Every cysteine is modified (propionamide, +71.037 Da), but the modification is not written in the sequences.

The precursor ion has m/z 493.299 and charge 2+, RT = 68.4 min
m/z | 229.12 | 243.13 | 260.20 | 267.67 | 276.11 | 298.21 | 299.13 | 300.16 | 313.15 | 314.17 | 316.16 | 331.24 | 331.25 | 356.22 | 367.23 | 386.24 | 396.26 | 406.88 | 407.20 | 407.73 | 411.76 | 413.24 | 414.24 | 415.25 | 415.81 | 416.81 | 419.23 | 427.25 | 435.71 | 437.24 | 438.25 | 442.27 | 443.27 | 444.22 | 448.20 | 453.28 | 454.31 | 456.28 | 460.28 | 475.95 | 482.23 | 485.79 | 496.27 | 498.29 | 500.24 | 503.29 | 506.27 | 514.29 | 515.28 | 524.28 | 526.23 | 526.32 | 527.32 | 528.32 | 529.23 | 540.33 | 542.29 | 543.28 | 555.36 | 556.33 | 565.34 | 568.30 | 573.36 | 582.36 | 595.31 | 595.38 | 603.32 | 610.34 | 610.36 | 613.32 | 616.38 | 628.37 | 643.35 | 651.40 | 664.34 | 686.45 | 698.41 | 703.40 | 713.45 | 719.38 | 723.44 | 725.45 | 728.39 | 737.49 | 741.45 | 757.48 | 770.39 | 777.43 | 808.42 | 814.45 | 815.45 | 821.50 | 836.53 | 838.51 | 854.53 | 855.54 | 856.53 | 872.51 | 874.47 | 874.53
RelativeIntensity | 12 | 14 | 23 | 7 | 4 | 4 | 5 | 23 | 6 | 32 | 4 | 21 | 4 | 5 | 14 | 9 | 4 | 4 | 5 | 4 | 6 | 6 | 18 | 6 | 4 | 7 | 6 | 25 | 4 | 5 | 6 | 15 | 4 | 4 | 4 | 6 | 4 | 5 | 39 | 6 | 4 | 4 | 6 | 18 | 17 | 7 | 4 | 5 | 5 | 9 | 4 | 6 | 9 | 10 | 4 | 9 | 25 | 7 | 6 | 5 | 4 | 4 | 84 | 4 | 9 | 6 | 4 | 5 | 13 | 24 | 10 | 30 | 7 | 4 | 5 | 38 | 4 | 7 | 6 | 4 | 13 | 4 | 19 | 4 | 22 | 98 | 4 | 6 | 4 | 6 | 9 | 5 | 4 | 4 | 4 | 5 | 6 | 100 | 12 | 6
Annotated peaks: {"y2": 260.20, "y3": 331.24, "y4": 460.28, "y5": 573.36, "y6": 686.45, "y7": 757.48, "y8": 872.51, "b2": 229.12, "b3": 300.16, "b4": 413.24, "b5": 526.32, "y4-H2O": 442.27, "y5-NH3": 556.33, "internal LE": 243.13, "internal ALL": 298.21, "internal LEA": 314.17, "internal LLE": 356.22, "internal ALLE": 427.25}
Proposed peptide: LDALLEALK (0.99)
Modified residues: none
Molecular formula: C45H80N10O14
Calculated monoisotopic mass: 984.5855 Da
Explained intensity: 47%
Bonds covered: 7 of 8
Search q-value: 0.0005
Source protein: Laminin subunit beta-2 (LAMB2, P55268)
Neutral mass: 984.583 Da
Cleavage: one end was not made by the enzyme

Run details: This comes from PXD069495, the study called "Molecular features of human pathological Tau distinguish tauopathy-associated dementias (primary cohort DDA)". Sample source (organism): Homo sapiens. Sample details: material: cerebral cortex; clinical group: Alzheimer disease; extract: sarkosyl-insoluble fraction. Proteolytic enzyme: trypsin. Acquisition was done on timsTOF Pro.